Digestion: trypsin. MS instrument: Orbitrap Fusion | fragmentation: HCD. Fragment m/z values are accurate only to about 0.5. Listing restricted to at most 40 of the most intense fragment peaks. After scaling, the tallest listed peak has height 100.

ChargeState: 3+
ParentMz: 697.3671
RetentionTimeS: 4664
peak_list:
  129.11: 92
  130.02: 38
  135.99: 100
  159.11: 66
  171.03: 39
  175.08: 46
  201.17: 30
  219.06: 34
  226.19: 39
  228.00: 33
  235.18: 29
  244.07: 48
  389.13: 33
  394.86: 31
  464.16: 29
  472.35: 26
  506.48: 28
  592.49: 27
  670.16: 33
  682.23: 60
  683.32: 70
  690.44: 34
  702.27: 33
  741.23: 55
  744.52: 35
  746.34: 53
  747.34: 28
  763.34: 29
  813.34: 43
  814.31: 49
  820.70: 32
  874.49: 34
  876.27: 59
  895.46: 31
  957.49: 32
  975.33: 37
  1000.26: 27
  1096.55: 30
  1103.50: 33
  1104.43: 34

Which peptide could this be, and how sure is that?
DQERAYIVQLQIEDLTR
Match confidence: secure

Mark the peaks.
- immonium Y, 135.99
- y1+, 175.08
- b2+, 244.07
- y3+, 389.13
- y6+, 746.34
- y6+ iso1, 747.34
- b6+, 763.34
- y7+, 874.49
- b7+, 876.27
- b9+, 1103.50

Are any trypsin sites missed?
Yes, 1; the enzyme did not cut after R4.